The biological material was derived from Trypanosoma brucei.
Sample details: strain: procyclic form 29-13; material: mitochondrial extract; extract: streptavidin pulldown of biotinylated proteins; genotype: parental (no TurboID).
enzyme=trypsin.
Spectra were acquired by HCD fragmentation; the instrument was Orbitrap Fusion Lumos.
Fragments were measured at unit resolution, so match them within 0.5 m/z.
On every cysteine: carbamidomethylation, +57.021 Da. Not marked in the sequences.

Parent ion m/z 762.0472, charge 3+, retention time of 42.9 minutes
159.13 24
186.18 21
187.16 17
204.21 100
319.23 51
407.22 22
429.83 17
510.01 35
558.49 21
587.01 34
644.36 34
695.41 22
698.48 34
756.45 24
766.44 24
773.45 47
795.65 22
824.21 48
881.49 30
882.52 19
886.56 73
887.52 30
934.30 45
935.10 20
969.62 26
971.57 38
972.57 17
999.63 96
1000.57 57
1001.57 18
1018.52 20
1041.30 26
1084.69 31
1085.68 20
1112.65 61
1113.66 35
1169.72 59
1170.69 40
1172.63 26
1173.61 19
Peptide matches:
  SVGREDELLIGPHDAGYGVDGK, probability 99%
Mass error: +2.9 ppm
Share of listed intensity explained: 82%
Measured neutral mass: 2283.120 Da
Marked peaks: 159.13: a2 | 186.18: y2-H2O | 204.21: y2 | 319.23: y3 | 510.01: y10^2 | 558.49: y11^2 | 587.01: y12^2 | 644.36: b6 | 695.41: y7 | 766.44: y8 | 773.45: b7 | 795.65: b15^2 | 824.21: b16^2 | 881.49: y9 | 882.52: y9 M+1 | 886.56: b8 | 887.52: b8 M+1 | 934.30: b18^2 | 999.63: b9 | 1000.57: b9 M+1 | 1018.52: y10 | 1041.30: b20^2 | 1084.69: a10 | 1112.65: b10 | 1113.66: b10 M+1 | 1169.72: b11 | 1170.69: b11 M+1 | 1172.63: y12 | 1173.61: y12 M+1